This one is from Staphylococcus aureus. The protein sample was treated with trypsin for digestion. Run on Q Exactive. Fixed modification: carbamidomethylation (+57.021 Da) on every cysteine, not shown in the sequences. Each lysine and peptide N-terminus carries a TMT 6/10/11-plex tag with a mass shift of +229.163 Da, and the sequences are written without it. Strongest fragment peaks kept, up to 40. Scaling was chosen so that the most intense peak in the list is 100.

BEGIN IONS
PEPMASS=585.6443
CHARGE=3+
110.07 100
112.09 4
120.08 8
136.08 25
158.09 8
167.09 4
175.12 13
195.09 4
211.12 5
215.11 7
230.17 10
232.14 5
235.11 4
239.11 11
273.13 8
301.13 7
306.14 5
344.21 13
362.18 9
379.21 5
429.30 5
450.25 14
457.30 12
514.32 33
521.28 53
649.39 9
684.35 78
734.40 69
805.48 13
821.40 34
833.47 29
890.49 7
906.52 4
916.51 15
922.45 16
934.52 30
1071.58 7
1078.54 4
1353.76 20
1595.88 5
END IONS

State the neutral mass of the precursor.
1753.911 Da, from (m/z − 1.00728) × 3.

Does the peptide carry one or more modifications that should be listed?
No, none.

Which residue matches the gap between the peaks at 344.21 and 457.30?
The spacing comes out at 113.09. That corresponds to leucine or isoleucine (L/I), residue mass 113.08.

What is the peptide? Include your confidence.
1) NLGYGVTHYAAFGR 99%

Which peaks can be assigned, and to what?
175.12 = y1, 232.14 = y2, 379.21 = y3, 450.25 = y4, 521.28 = y5, 684.35 = y6, 821.40 = y7, 922.45 = y8, 1078.54 = y10, 344.21 = b1, 457.30 = b2, 514.32 = b3, 734.40 = b5, 833.47 = b6, 934.52 = b7, 1071.58 = b8, 158.09 = y1-NH3, 215.11 = y2-NH3, 362.18 = y3-NH3, 916.51 = b7-H2O, 429.30 = a2, 805.48 = a6, 906.52 = a7, 211.12 = internal-TH-CO, 235.11 = internal-YA, 239.11 = internal-TH, 273.13 = internal-HY-CO, 301.13 = internal-HY, 306.14 = internal-YAA, 110.07 = H immonium, 112.09 = R-NH3 immonium, 120.08 = F immonium, 136.08 = Y immonium, 230.17 = intact tag

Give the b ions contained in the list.
b1, b2, b3, b5, b6, b7 and b8.

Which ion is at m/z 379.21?
m/z 379.21 is labelled y3, which refers to the last 3 residues (FGR), charge 1+.

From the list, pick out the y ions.
y1, y2, y3, y4, y5, y6, y7, y8 and y10.